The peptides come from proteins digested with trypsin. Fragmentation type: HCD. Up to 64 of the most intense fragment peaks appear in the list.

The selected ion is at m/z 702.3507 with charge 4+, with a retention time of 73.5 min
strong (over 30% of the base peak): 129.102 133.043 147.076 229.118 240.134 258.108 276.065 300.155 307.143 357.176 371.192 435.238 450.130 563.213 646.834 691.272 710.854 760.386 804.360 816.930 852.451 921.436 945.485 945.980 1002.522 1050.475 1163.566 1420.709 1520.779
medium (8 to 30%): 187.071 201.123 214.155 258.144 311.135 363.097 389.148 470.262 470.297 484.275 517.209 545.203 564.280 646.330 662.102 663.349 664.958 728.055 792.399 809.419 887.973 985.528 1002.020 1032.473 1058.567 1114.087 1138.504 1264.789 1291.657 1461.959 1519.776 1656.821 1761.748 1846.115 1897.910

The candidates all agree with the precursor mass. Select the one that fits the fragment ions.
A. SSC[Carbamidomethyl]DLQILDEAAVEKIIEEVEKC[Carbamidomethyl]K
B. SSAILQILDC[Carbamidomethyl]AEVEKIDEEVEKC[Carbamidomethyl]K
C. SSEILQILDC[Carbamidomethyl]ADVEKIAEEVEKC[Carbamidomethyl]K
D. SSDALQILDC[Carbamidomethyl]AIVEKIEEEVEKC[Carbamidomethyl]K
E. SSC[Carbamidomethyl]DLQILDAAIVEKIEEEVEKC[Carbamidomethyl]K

E.

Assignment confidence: confident, 99%
Labelled peaks: {"307.143": "y2", "435.238": "y3", "564.280": "y4", "663.349": "y5", "792.399": "y6", "921.436": "y7", "1050.475": "y8", "1163.566": "y9", "1291.657": "y10", "646.330": "y10++", "1420.709": "y11", "710.854": "y11++", "1519.776": "y12", "760.386": "y12++", "816.930": "y13++", "852.451": "y14++", "887.973": "y15++", "945.485": "y16++", "1002.020": "y17++", "1058.567": "y18++", "450.130": "b4", "563.213": "b5", "691.272": "b6", "804.360": "b7", "1032.473": "b9", "129.102": "y1-H2O", "1114.087": "y19-NH3++", "545.203": "b5-H2O", "147.076": "a2", "187.071": "int DA", "201.123": "int DL-CO", "229.118": "int DL", "240.134": "int EK-H2O", "258.108": "int DAA", "258.144": "int EK", "276.065": "int C[Carbamidomethyl]D", "300.155": "int LDA", "357.176": "int DLQ", "363.097": "int SC[Carbamidomethyl]D", "371.192": "int LDAA", "389.148": "int C[Carbamidomethyl]DL", "470.262": "int DLQI", "470.297": "int IVEK", "517.209": "int C[Carbamidomethyl]DLQ", "133.043": "Imm-C(cam)", "945.980": "y16++ iso1", "1002.522": "y17++ iso1", "1520.779": "y12 iso1"}